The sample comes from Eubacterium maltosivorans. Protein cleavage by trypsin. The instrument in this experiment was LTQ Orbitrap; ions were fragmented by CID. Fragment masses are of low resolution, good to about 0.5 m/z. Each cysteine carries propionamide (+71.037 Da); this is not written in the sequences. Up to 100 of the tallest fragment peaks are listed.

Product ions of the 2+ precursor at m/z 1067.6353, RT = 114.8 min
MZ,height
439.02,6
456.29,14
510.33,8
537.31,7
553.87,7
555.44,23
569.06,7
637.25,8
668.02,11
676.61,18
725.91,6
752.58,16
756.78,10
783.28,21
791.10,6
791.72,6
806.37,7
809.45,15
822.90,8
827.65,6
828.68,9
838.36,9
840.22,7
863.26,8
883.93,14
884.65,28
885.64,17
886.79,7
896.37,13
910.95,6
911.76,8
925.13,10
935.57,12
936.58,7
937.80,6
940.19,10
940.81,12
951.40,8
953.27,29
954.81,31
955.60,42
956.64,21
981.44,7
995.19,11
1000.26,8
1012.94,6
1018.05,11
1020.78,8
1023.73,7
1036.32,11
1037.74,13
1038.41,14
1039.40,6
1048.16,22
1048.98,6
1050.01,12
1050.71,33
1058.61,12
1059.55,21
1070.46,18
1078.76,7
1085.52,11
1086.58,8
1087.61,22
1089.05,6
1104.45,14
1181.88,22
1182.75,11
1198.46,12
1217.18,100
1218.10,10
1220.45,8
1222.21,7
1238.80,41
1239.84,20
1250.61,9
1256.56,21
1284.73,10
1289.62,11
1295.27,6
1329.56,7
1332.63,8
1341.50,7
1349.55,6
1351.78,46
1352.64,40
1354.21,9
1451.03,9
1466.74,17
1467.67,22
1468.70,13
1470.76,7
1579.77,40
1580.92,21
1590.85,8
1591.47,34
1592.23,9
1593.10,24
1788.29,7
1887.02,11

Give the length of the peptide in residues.
Peptide length = 21 residues.

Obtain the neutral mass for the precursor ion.
Neutral mass = 2 × (m/z − 1.00728) = 2133.256 Da.

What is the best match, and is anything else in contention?
ALEAAVIDLGIIAGQRPVVTK
Assignment confidence: 99%

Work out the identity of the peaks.
y13 = 1351.78, y9 = 955.60, y12 = 1238.80, y15 = 1579.77, y13 isotope = 1352.64, y8 = 884.65, b6 = 555.44, y11 = 1181.88, y9 isotope = 956.64, y15 isotope = 1580.92, b8 = 783.28, y12 isotope = 1239.84, y13++ = 676.61, y14 = 1466.74, y8 isotope = 885.64, y7-H2O = 809.45, b5 = 456.29, b9 = 896.37, parent-H2O++ = 1058.61, b10-H2O = 935.57, b14-H2O = 1289.62, y11 isotope = 1182.75, b19 = 1887.02, b13 = 1250.61, b10-H2O isotope = 936.58, b6-H2O = 537.31, y16++ = 840.22, y18++ = 910.95, y7 = 827.65

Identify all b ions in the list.
b5, b6, b8, b9, b13 and b19.

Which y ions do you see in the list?
y7, y8, y9, y11, y12, y13, y14, y15, y16 and y18.

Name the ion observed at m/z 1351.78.
m/z 1351.78 is identified as y13, representing the last 13 residues (LGIIAGQRPVVTK), charge 1+.

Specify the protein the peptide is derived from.
Large ribosomal subunit protein uL5 (rplE, A0A4P9C8B4), residues 49 to 69.